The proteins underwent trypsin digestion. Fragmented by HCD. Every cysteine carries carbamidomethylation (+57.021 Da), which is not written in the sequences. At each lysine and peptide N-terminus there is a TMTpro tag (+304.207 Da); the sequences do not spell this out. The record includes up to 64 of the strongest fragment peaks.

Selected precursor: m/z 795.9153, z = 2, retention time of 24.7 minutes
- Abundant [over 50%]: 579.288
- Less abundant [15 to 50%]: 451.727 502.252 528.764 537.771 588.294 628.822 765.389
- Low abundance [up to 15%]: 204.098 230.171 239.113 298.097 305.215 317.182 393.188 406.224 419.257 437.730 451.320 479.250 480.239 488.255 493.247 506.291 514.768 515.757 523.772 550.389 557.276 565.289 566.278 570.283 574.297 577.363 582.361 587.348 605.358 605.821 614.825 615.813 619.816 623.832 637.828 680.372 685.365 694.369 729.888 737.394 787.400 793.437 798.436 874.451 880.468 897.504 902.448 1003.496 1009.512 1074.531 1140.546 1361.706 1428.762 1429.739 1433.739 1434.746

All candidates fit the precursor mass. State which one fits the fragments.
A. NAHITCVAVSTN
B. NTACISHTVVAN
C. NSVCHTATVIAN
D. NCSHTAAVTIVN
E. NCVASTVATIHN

Best fit: C

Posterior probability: 99%
Peak identities: 204.098 y2 +AN | 317.182 y3 +I | 419.257 b1 +N | 506.291 b2 +S | 605.358 b3 +V | 765.389 b4 +C | 902.448 b5 +H | 1003.496 b6 +T | 502.252 b6++ | 1074.531 b7 +A | 537.771 b7++ | 588.294 b8++ +T | 637.828 b9++ +V | 694.369 b10++ +I | 729.888 b11++ +A | 587.348 b3-H2O | 493.247 b6-H2O++ | 528.764 b7-H2O++ | 579.288 b8-H2O++ | 628.822 b9-H2O++ | 685.365 b10-H2O++ | 577.363 a3 | 737.394 a4 | 874.451 a5 | 787.400 p-NH3++ | 239.113 int(HT) | 298.097 int(CH) | 305.215 cleaved tag